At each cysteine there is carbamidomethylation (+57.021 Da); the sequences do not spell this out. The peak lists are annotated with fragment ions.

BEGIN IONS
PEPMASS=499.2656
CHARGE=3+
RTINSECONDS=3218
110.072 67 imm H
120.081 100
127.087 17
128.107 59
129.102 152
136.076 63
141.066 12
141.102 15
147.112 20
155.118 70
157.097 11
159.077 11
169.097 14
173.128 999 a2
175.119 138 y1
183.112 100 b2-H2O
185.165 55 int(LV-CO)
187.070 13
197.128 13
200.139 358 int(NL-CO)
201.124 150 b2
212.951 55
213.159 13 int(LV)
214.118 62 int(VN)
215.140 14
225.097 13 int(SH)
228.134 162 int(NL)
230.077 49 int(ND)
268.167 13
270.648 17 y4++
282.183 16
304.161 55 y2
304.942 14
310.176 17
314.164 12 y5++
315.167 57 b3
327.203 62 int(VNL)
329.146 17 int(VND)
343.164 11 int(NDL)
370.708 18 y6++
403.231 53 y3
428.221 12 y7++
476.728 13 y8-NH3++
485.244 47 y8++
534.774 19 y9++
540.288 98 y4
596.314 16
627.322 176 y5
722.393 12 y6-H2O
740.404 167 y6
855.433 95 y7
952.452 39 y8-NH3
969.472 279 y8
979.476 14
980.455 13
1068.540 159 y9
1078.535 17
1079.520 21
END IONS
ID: TVNLVNDLSHVER
Match confidence: very strong
Other possibilities: nothing close
Modified residues: none
Monoisotopic mass: 1494.7791 Da
Precursor mass error: -2.7 ppm
Protein's organism: Dreissena polymorpha
Order not fixed by the main ion series: T1-V2

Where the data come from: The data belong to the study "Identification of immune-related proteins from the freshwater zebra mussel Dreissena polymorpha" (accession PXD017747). Material from Dreissena polymorpha was analysed. The protease here was trypsin. Measured on Q Exactive HF.